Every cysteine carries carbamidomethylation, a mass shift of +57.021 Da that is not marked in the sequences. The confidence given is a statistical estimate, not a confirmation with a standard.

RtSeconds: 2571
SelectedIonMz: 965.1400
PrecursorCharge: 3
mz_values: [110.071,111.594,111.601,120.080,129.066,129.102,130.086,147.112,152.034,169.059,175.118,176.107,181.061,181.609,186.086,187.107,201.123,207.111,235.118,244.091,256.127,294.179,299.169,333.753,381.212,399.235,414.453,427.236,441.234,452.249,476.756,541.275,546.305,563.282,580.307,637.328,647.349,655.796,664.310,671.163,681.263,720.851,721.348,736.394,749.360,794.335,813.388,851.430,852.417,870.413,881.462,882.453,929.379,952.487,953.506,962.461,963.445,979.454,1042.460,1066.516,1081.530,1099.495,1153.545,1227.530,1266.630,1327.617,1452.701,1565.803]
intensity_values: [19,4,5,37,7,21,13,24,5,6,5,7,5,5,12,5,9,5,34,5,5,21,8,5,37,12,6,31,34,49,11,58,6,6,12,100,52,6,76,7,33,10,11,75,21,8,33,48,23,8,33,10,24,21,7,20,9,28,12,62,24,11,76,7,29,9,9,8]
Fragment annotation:
147.11  y1 +K
294.18  y2 +F
381.21  y3 +S
452.25  y4 +A
580.31  y5 +Q
637.33  y6 +G
736.39  y7 +V
851.43  y8 +D
1066.52  y10 +SQ
1153.55  y11 +S
1266.63  y12 +L
129.10  y1-H2O
130.09  y1-NH3
563.28  y5-NH3
962.46  y9-NH3
201.12  a2
186.09  internal GQ
235.12  internal PH
244.09  internal QD
299.17  internal LGQ
110.07  imm(H)
120.08  imm(F)
Suggested sequence: EVRFTPHAEM[+15.9949]DLGQLSSQDVGQASFK, 90%
Mods: oxidation on M10
Elemental formula: C124H193N35O43S
Calculated mass: 2892.3712 Da
Explained intensity: 50%
Bond coverage: 11 of 25
From protein: tRNA (adenine(37)-N6)-methyltransferase (TRMO, Q9BU70)
Location: 338-363
Residues the ladder does not order: E1-Q14, S17-Q18

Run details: Material from Homo sapiens was analysed. Fragmentation mode: HCD.